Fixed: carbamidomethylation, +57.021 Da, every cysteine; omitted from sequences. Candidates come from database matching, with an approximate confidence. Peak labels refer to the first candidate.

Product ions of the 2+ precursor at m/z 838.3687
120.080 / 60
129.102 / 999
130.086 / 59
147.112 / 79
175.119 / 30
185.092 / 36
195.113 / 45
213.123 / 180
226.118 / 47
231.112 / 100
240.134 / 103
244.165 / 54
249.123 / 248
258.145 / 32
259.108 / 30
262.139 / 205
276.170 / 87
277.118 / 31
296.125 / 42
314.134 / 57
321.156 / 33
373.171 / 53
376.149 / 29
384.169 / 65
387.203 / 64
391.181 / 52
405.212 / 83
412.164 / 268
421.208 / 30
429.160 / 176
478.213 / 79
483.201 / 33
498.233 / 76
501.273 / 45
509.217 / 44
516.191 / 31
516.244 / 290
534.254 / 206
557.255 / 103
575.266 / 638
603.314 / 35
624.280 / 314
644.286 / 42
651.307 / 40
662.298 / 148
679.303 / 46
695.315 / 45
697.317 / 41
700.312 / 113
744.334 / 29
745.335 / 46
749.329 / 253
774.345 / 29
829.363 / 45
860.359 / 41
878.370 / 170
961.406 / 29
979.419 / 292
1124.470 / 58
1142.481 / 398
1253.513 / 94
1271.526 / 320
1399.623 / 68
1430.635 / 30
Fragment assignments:
147.112 y1 +K
262.139 y2 +D
391.181 y3 +E
478.213 y4 +S
575.266 y5 +P
662.298 y6 +S
749.329 y7 +S
878.370 y8 +E
979.419 y9 +T
1142.481 y10 +Y
1271.526 y11 +E
1399.623 y12 +K
700.312 y12^2
277.118 b2 +EF
405.212 b3 +K
534.254 b4 +E
697.317 b5 +Y
129.102 y1-H2O
130.086 y1-NH3
373.171 y3-H2O
557.255 y5-H2O
644.286 y6-H2O
860.359 y8-H2O
961.406 y9-H2O
1124.470 y10-H2O
1253.513 y11-H2O
259.108 b2-H2O
387.203 b3-H2O
516.244 b4-H2O
679.303 b5-H2O
249.123 a2
829.363 p-H2O^2
185.092 internal SP
240.134 internal KE-H2O
258.145 internal KE
276.170 internal FK
296.125 internal PSE-H2O
314.134 internal PSE
421.208 internal KEY
429.160 internal PSED
120.080 immonium F
Best hit: EFKEYTESSPSEDK - high
Modifications: none
Molecular formula: C72H106N16O30
Cleavages seen: 12 of 13
Protein match: Intermembrane lipid transfer protein VPS13A (VPS13A, Q96RL7)
Location: 2580-2593
Species: Homo sapiens
Order not fixed by the main ion series: E1-F2

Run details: Organism: Homo sapiens. Recorded for this sample: clinical group: histologically normal; time: adult; material: testis; extract: basic reversed-phase peptide fractionation; method: basic reversed-phase fractionation, LTQ Orbitrap Elite; fraction: 13. Protease: trypsin. The spectra were recorded with HCD fragmentation.